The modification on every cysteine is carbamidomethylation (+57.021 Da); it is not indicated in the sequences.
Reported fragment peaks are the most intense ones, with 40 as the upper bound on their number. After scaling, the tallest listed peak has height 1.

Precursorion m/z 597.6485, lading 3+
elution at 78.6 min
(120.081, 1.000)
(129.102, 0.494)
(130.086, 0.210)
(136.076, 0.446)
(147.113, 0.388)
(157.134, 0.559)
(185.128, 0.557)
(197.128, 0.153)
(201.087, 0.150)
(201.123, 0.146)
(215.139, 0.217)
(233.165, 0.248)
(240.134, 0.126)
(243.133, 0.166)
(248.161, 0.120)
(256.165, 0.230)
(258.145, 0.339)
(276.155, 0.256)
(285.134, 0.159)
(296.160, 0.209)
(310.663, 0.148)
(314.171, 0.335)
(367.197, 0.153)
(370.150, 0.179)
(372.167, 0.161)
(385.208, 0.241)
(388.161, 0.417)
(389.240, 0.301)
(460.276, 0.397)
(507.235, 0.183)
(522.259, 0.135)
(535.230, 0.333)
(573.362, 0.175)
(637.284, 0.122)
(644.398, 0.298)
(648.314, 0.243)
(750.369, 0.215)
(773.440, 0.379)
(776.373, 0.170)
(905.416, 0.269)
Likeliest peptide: YSHFLQEIEALALEK
Match probability: 0.99
Modified residues: none
Calculated mass: 1789.9251 Da
Mass error: -0.8 ppm
Matched intensity: 86%
Bonds covered: 12 of 14
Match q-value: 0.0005
Protein: RNB-like family protein (TDE_1371, Q73MY5)
Observed mass: 1789.924 Da
Order taken from the database: Y1-H3
Matched peaks: {"147.113": "y1", "276.155": "y2", "389.240": "y3", "460.276": "y4", "573.362": "y5", "644.398": "y6", "773.440": "y7", "388.161": "b3", "535.230": "b4", "648.314": "b5", "776.373": "b6", "905.416": "b7", "129.102": "y1-18", "130.086": "y1-17", "258.145": "y2-18", "370.150": "b3-18", "507.235": "a4", "157.134": "int AL-28", "185.128": "int AL", "201.087": "int EA", "215.139": "int EI-28", "243.133": "int EI", "256.165": "int ALA", "285.134": "int HF", "296.160": "int IEA-18", "314.171": "int IEA", "372.167": "int SHF", "385.208": "int EALA", "120.081": "immonium F", "136.076": "immonium Y"}

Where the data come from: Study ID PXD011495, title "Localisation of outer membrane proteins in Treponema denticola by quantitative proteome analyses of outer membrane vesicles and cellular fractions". The material is from Treponema denticola ATCC 35405. SDS-PAGE for 6 min, in-gel trypsin digestion, Orbitrap (Q Exactive) LC-MS/MS, label-free quantification with MaxQuant. The sample: strain: ATCC 35405. Cleavage enzyme: trypsin. Instrument = Q Exactive.